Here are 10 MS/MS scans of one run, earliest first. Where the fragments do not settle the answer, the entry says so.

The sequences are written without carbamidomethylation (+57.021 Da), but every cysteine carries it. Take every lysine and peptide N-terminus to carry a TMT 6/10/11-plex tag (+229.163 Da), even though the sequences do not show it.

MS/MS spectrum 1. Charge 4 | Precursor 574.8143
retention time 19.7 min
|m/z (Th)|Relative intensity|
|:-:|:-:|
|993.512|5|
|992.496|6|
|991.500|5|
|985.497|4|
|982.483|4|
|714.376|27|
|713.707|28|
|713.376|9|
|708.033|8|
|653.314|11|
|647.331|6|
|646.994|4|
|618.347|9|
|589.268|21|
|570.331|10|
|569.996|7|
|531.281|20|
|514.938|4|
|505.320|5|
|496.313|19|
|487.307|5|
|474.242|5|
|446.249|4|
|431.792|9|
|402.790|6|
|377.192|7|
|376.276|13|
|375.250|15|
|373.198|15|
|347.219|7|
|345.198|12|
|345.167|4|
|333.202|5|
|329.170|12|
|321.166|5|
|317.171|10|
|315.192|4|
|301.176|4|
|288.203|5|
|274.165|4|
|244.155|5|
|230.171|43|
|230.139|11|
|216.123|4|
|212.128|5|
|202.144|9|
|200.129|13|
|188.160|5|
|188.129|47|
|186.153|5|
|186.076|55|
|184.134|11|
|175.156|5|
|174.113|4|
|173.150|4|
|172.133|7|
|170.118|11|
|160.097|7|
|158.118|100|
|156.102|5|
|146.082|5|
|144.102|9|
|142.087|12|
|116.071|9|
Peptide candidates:
- DEDKDEDEKEK	98%
Protein's organism: Mus musculus
Peak annotations: 376.276 (y1 +K), 505.320 (y2 +E), 431.792 (y3^2 +K), 496.313 (y4^2 +E), 618.347 (y6^2 +ED), 569.996 (y8^3 +KD), 345.198 (b1 +D), 474.242 (b2 +E), 589.268 (b3 +D), 531.281 (b5^2 +KD), 653.314 (b7^2 +ED), 487.307 (y2-H2O), 244.155 (y2-H2O^2), 446.249 (a2), 230.171 (cleaved tag), 570.331 (y8^3 13C)

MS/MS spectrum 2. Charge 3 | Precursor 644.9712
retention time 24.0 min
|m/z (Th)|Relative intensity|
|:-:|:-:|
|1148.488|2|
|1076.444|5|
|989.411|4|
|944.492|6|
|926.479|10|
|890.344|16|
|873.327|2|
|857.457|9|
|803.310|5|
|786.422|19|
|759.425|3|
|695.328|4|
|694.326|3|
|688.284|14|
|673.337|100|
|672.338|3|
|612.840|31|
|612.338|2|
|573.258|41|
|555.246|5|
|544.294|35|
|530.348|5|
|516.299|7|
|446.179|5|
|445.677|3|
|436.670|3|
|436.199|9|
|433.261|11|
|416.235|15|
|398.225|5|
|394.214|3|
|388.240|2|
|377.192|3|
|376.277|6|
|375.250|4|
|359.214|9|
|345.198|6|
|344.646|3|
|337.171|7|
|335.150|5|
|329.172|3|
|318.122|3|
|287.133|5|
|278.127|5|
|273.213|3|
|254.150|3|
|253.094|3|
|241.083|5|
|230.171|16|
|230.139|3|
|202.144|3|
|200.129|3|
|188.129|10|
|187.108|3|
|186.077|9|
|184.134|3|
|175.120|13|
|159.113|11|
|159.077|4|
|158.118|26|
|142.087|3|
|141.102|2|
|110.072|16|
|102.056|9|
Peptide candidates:
- EGQELASVSDDHTCR	99%
Protein's organism: Mus musculus
Peak annotations: 175.120 (y1 +R), 335.150 (y2 +C), 436.199 (y3 +T), 573.258 (y4 +H), 287.133 (y4^2), 688.284 (y5 +D), 344.646 (y5^2), 803.310 (y6 +D), 890.344 (y7 +S), 445.677 (y7^2), 989.411 (y8 +V), 1076.444 (y9 +S), 359.214 (b1 +E), 416.235 (b2 +G), 544.294 (b3 +Q), 673.337 (b4 +E), 786.422 (b5 +L), 857.457 (b6 +A), 944.492 (b7 +S), 318.122 (y2-NH3), 555.246 (y4-H2O), 278.127 (y4-H2O^2), 436.670 (y7-H2O^2), 398.225 (b2-H2O), 926.479 (b7-H2O), 388.240 (a2), 516.299 (a3), 159.077 (int AS), 159.113 (int SV-CO), 187.108 (int SV), 253.094 (int DH), 102.056 (Imm-E), 110.072 (Imm-H), 230.171 (cleaved tag)

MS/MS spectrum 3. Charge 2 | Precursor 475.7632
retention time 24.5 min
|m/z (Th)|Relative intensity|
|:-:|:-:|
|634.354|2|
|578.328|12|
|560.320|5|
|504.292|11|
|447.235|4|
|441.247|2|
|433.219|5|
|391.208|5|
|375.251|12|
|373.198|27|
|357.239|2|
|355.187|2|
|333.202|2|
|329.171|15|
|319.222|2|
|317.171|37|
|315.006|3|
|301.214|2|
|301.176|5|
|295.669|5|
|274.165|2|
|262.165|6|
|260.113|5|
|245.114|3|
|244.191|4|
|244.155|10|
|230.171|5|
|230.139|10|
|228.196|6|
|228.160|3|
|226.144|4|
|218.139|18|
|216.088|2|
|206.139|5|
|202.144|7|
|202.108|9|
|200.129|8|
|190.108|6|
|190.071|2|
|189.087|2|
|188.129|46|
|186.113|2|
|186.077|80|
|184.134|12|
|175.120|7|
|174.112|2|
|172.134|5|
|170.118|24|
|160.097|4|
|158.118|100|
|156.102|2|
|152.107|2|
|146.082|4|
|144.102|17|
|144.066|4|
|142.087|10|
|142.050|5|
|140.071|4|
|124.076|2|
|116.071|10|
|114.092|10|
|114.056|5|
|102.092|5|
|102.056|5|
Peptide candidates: unassigned

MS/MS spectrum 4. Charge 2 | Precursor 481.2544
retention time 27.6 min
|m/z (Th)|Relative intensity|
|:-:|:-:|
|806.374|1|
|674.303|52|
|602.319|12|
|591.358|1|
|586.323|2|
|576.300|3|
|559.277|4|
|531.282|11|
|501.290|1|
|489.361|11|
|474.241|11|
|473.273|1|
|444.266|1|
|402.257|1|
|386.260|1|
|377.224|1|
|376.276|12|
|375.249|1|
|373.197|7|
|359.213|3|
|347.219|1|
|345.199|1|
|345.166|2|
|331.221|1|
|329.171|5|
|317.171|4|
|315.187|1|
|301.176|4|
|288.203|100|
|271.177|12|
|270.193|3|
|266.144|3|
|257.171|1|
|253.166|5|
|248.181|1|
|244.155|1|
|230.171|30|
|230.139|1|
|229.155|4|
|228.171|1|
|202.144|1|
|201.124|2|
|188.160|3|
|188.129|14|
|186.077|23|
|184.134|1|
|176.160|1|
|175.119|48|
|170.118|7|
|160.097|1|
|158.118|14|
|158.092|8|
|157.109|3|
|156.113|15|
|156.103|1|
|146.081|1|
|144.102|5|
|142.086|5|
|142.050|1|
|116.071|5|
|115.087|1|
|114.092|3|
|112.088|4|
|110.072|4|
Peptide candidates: no confident match

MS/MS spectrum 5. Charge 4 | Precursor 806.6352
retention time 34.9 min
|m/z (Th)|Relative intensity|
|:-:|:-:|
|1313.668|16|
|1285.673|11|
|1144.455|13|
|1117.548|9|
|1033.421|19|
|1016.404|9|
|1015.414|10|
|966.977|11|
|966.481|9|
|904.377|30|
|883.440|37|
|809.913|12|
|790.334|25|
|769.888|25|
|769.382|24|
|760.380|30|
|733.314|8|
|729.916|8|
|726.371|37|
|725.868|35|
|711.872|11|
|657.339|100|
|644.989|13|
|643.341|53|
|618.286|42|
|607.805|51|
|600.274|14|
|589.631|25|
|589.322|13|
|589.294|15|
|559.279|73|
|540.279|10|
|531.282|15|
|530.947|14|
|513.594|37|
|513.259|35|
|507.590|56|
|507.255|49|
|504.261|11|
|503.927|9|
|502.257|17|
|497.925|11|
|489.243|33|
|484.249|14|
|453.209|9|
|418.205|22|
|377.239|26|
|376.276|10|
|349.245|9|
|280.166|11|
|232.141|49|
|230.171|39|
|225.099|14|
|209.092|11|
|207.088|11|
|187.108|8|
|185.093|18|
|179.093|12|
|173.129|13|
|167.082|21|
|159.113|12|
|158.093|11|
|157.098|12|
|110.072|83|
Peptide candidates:
- FPDREENPVHSVEPSIQENGDEAGEGR	99%
Protein's organism: Mus musculus
Peak annotations: 232.141 (y2 +GR), 418.205 (y4 +GE), 489.243 (y5 +A), 618.286 (y6 +E), 733.314 (y7 +D), 790.334 (y8 +G), 904.377 (y9 +N), 1033.421 (y10 +E), 377.239 (b1 +F), 589.322 (b3 +PD), 502.257 (b6^2 +REE), 1117.548 (b7 +N), 559.279 (b7^2), 607.805 (b8^2 +P), 1313.668 (b9 +V), 657.339 (b9^2), 725.868 (b10^2 +H), 484.249 (b10^3), 769.382 (b11^2 +S), 513.259 (b11^3), 883.440 (b13^2 +VE), 589.294 (b13^3), 158.093 (y1-NH3), 600.274 (y6-H2O), 1015.414 (y10-H2O), 1144.455 (y11-NH3), 760.380 (b11-H2O^2), 809.913 (b12-H2O^2), 966.481 (b15-H2O^2), 966.977 (b15-NH3^2), 349.245 (a1), 1285.673 (a9), 157.098 (int PS-CO), 159.113 (int SV-CO), 167.082 (int PS-H2O), 185.093 (int PS), 187.108 (int SV), 207.088 (int HS-H2O), 225.099 (int HS), 453.209 (int HSVE), 110.072 (Imm-H), 230.171 (cleaved tag), 513.594 (b11^3 13C), 589.631 (b13^3 13C), 726.371 (b10^2 13C), 769.888 (b11^2 13C)

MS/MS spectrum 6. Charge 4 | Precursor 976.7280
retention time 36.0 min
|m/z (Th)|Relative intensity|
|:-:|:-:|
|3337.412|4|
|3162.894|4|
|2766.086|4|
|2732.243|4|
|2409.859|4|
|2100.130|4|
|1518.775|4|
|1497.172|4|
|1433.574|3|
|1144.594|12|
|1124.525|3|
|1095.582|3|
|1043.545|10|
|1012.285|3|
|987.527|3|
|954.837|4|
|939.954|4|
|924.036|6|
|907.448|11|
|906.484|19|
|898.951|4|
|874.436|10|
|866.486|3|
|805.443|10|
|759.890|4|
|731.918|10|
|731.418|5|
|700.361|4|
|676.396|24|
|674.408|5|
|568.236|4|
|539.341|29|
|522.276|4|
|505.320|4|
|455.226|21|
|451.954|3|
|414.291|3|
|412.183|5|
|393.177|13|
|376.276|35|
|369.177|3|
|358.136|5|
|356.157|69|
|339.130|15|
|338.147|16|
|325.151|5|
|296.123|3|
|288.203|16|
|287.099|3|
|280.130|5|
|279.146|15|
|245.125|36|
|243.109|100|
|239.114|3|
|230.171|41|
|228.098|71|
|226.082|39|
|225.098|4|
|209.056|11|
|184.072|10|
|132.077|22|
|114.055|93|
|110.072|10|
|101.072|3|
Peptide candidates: no confident match

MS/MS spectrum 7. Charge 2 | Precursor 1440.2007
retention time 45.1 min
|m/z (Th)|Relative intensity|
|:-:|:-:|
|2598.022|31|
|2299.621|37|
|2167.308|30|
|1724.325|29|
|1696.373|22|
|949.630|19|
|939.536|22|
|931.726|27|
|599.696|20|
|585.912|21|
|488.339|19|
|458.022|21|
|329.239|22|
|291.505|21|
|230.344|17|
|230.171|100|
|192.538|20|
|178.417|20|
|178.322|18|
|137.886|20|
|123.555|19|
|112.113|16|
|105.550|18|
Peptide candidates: none found

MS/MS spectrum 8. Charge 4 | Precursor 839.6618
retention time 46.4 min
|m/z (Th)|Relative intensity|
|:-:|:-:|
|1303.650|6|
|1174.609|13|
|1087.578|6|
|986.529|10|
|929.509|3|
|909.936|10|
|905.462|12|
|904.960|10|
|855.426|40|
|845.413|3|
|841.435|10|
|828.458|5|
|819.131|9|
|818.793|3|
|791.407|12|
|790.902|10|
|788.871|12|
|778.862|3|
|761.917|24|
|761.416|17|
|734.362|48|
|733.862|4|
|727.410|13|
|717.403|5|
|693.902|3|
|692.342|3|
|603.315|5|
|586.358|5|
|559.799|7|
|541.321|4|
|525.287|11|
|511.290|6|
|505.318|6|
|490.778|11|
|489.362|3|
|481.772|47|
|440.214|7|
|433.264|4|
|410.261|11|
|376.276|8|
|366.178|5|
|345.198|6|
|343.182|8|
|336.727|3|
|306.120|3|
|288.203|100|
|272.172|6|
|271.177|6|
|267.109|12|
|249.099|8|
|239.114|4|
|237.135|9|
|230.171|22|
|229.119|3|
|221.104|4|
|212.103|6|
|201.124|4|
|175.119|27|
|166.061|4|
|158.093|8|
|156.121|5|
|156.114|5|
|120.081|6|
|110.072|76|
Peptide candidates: no peptide assigned

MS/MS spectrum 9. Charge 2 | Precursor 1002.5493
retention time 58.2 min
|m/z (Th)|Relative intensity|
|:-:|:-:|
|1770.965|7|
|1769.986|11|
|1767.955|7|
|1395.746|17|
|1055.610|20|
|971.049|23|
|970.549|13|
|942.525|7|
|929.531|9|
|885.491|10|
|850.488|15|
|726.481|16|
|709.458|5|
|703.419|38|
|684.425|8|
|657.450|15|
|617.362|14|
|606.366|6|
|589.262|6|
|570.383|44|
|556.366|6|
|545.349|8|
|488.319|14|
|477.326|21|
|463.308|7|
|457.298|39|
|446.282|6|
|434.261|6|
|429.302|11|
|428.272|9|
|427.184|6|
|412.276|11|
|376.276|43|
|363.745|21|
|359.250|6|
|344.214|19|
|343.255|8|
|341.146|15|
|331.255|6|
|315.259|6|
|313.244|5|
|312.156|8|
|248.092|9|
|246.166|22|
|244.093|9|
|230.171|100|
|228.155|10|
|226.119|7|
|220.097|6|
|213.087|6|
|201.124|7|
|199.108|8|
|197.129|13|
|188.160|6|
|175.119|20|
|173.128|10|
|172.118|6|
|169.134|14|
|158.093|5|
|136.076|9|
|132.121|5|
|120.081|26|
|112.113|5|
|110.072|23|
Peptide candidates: no reliable match

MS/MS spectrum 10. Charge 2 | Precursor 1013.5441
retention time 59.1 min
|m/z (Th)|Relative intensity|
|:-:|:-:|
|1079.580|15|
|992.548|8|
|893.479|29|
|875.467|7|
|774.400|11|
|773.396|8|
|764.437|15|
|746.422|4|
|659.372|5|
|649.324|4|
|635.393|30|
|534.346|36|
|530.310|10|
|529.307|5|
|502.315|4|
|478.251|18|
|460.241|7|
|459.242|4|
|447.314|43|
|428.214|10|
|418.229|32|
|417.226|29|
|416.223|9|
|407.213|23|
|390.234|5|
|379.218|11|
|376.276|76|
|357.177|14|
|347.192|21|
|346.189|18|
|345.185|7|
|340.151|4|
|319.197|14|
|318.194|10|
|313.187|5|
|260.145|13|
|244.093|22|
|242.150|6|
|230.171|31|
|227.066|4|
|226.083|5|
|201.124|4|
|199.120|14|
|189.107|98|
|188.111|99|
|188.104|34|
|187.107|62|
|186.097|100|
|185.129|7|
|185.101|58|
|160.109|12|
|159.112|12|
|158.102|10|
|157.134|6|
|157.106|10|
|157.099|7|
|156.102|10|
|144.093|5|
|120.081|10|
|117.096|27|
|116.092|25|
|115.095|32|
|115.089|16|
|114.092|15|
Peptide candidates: no reliable match

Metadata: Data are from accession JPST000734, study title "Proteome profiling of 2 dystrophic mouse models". Material from Mus musculus was analysed. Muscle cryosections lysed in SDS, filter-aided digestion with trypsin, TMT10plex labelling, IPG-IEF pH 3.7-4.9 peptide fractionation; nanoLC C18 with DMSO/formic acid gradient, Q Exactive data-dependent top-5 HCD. Protease: trypsin. The mass spectrometer used was Q Exactive, with HCD as the fragmentation method.